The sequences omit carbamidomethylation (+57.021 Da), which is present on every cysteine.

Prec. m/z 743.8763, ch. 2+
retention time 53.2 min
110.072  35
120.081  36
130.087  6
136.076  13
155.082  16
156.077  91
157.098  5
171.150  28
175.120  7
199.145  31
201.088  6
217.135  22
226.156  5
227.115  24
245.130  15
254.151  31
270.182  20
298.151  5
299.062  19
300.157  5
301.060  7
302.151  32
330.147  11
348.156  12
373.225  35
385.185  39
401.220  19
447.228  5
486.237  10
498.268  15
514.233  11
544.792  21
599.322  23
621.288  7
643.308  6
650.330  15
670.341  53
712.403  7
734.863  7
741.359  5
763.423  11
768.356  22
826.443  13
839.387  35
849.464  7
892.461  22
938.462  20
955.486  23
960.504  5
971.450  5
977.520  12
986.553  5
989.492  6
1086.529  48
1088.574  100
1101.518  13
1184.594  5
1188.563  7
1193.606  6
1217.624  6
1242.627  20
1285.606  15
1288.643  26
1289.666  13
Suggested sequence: FPGVMENLTISAAH (confidence 99%)
Modified residues: none; Molecular formula: C66H103N17O20S; Monoisotopic mass: 1485.7286 Da; Matched intensity: 54%; Bonds covered: 13 of 13; Protein: NADPH oxidase 5 (NOX5, Q96PH1); Residues: 197-210
Explained peaks: 156.077 y1, 670.341 y13++, 1086.529 y10, 385.185 y4, 120.081 imm. F, 373.225 a4, 110.072 imm. H, 302.151 b3, 254.151 internal-PGV, 227.115 y2, 599.322 y6, 955.486 y9, 217.135 a2, 1242.627 y12, 938.462 y9-NH3, 401.220 b4, 155.082 internal-PG, 245.130 b2, 498.268 y5, 826.443 y8, 514.233 internal-PGVME, 712.403 y7, 734.863 p-H2O++, 157.098 internal-GV, 298.151 y3

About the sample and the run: Sample from Homo sapiens. These are HCD spectra.